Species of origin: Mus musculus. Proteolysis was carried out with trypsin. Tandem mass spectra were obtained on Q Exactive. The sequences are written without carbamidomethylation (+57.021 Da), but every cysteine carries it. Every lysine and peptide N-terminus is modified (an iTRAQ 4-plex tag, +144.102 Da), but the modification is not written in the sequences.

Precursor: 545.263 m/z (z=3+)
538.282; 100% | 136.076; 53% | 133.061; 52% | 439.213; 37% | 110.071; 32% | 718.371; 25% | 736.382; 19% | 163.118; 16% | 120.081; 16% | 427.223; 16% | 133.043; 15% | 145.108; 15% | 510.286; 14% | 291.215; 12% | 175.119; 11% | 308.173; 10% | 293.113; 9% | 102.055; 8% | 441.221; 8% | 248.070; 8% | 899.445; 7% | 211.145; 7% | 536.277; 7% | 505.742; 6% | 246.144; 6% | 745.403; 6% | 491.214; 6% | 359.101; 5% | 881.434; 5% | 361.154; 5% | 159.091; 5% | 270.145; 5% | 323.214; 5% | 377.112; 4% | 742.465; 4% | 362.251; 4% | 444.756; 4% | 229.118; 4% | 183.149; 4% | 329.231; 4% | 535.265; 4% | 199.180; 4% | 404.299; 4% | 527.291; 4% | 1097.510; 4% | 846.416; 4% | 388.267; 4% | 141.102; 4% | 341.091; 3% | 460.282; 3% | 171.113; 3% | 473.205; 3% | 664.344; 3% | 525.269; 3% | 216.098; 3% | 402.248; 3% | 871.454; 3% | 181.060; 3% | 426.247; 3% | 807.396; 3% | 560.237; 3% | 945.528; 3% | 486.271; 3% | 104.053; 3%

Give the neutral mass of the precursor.
The value is 1632.767 Da, the product of (m/z − 1.00728) and 3.

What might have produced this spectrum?
YMVPTYESCLLN
Reliability: 0.99

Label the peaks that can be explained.
m/z 133.061: y1
m/z 246.144: y2
m/z 308.173: b1
m/z 439.213: b2
m/z 538.282: b3
m/z 736.382: b5
m/z 899.445: b6
m/z 229.118: y2-NH3
m/z 718.371: b5-H2O
m/z 881.434: b6-H2O
m/z 1097.510: b8-H2O
m/z 510.286: a3
m/z 871.454: a6
m/z 248.070: internal SC
m/z 293.113: internal YE
m/z 359.101: internal ESC-H2O
m/z 361.154: internal SCL
m/z 377.112: internal ESC
m/z 491.214: internal PTYE
m/z 102.055: imm(E)
m/z 104.053: imm(M)
m/z 133.043: imm(C(cam))
m/z 136.076: imm(Y)
m/z 145.108: tag ion

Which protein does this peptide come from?
Parkin coregulated gene protein homolog (Pacrg, Q9DAK2), residues 230 to 241.